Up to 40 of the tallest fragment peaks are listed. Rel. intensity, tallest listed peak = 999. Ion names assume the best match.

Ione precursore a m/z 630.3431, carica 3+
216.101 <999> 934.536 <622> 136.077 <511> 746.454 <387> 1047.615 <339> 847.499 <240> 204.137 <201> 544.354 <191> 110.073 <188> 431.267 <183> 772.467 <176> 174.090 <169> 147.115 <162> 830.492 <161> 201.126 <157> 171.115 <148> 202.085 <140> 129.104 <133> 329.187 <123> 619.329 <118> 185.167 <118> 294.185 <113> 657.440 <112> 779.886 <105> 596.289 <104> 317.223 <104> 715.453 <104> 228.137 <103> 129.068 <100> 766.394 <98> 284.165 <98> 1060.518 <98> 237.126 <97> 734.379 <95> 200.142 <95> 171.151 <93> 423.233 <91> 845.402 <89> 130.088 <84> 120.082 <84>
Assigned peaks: no assignments
Top hit: no peptide assigned
Precursor neutral mass: 1888.007 Da

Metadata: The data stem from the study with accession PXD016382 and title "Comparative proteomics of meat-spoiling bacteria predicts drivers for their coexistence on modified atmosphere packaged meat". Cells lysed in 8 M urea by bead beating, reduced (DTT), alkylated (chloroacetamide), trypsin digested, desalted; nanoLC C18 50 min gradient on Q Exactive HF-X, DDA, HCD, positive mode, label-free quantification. Sample conditions: material: bacterial cells; medium: meat simulation medium; time: exponential growth phase. Enzyme used for proteolysis: trypsin. Instrument: Q Exactive HF-X (fragmentation by HCD).